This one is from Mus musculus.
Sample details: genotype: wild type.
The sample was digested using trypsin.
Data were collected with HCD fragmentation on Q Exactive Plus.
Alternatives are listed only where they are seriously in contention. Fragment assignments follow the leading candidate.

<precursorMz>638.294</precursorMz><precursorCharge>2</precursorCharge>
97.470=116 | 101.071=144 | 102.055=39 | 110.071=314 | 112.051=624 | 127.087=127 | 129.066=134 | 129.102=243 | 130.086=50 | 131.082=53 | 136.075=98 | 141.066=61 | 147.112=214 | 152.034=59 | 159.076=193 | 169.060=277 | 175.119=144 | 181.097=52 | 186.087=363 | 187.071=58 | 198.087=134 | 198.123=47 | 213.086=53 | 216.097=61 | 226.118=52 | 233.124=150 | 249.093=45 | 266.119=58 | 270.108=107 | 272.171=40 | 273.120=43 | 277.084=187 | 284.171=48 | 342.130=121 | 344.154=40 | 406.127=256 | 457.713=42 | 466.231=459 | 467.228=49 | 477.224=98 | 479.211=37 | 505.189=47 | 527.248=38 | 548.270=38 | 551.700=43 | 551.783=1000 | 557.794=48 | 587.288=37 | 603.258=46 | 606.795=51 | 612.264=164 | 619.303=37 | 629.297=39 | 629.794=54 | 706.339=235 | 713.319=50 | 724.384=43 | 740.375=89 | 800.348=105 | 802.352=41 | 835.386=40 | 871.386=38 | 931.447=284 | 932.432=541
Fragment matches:
101.07,Q immonium
129.10,y(1)-H2O
130.09,y(1)-NH3
131.08,a(2)
141.07,b(2)-H2O
147.11,y(1)
159.08,b(2)
198.09,b(3)-H2O
216.10,b(3)
273.12,SGQ internal
344.15,b(4)
457.71,y(10)-H2O^2
477.22,y(5)
527.25,PQ[+0.9840]SAAA internal
548.27,y(6)
619.30,y(7)
629.30,precursor-H2O^2
629.79,precursor-H2O^2 isotope
706.34,y(8)
835.39,y(9)
932.43,y(10)
Best match: ASGQPQ[+0.9840]SAAASGDK (confidence 0.90)
Formula: C50H82N16O23
Monoisotopic mass: 1274.5739 Da
Share of listed intensity explained: 28%
Cleavages seen: 9 of 13
Protein match: ADP-ribosylation factor GTPase-activating protein 1 (Arfgap1, Q9EPJ9)
Protein's organism: Mus musculus
Observed mass: 1274.573 Da